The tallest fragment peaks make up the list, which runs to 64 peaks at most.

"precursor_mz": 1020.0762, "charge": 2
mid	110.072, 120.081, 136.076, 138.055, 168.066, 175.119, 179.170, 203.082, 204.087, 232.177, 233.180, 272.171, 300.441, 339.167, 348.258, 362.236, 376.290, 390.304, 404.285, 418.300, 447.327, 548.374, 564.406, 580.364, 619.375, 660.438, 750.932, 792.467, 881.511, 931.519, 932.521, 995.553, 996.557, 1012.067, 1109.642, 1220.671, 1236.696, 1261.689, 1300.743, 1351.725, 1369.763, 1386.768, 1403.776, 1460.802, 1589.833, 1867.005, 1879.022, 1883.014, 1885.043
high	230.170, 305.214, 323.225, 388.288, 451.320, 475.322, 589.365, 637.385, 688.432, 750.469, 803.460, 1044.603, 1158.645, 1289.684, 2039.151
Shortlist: {"[TMTpro]-GLNVDQLNMLGEK[TMTpro]": "99%"}
Precursor error: +0.0 ppm
Matched intensity: 60%
Backbone bonds with an ion: 12 of 12
Source protein: Signal transducer and activator of transcription 1-alpha/beta (STAT1, P42224)
Position in protein: 513-525
Taxon: Homo sapiens
Fragment ions:
305.214: cleaved tag
362.236: b1
447.327: a2
451.320: y1
475.322: b2
580.364: y2
589.365: b3
619.375: y3-H2O
637.385: y3
660.438: a4
688.432: b4
750.469: y4
803.460: b5
881.511: y5
931.519: b6
932.521: b6 isotope
995.553: y6
1044.603: b7
1158.645: b8
1236.696: y8
1261.689: a9
1289.684: b9
1351.725: y9
2039.151: parent

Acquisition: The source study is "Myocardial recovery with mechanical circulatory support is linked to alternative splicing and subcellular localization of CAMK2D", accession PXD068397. Sample species: Homo sapiens. Proteolysis: trypsin. What were the spectra measured on? Q Exactive HF-X. The peak lists were processed by MaxQuant, which moves fragments of known charge to their 1+ m/z.